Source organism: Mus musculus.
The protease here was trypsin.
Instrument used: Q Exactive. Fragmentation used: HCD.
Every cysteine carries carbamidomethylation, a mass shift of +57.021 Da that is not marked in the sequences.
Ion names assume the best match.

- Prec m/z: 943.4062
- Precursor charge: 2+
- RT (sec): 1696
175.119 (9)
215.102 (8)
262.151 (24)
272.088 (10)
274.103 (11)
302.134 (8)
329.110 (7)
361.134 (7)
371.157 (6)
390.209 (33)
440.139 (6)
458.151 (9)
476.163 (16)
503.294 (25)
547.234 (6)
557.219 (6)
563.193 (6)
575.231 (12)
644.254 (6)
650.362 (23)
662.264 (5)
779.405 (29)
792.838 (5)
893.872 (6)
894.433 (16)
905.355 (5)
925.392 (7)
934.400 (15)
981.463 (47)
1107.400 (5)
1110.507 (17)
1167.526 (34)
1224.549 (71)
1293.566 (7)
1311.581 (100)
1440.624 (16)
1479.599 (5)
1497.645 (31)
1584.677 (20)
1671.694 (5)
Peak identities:
175.119  y1 +R
262.151  y2 +S
390.209  y3 +Q
503.294  y4 +L
650.362  y5 +F
779.405  y6 +E
894.433  y7 +D
981.463  y8 +S
1110.507  y9 +E
1167.526  y10 +G
1224.549  y11 +G
1311.581  y12 +S
1440.624  y13 +E
1497.645  y14 +G
1584.677  y15 +S
792.838  y15^2
893.872  y17^2 +N[Deamidated]S
215.102  b2 +VN[Deamidated]
302.134  b3 +S
575.231  b6 +SGE
662.264  b7 +S
905.355  b10 +GGE
1107.400  b12 +SD
1293.566  y12-H2O
371.157  b4-H2O
557.219  b6-H2O
644.254  b7-H2O
547.234  a6
934.400  precursor-H2O^2
274.103  internal SGE
361.134  internal SSGE
Possible sequences:
* VN[Deamidated]SSGESGGESDEFLQSR 0.98
Mods: deamidation on N2; Precursor error: +0.3 ppm; Intensity explained: 90%; Backbone bonds with an ion: 17 of 17; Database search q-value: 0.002; Source protein: Eukaryotic translation initiation factor 5B (Eif5b, Q05D44); Protein positions: 181-198; Organism: Mus musculus; Precursor neutral mass: 1884.798 Da